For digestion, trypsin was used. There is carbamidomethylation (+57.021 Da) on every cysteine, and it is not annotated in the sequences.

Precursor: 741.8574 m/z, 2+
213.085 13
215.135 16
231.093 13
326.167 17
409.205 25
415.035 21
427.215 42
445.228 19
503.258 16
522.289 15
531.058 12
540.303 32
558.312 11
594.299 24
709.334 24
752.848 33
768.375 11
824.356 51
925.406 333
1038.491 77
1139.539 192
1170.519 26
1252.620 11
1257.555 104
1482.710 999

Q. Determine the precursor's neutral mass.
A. First m/z − 1.00728, then × 2: 1481.700 Da.

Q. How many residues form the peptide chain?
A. 12 residues in total.

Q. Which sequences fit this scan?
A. ETITITDDYQQR (high)

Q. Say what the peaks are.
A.
mz,ion
1482.710,prec
925.406,y7
1139.539,y9
1038.491,y8
824.356,y6
427.215,b4-18
540.303,b5-18
594.299,y4
709.334,y5
445.228,b4
326.167,b3-18
213.085,b2-18
231.093,b2
1252.620,y10
558.312,b5

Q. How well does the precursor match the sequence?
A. Calc. m/z 741.8572, error +0.3 ppm.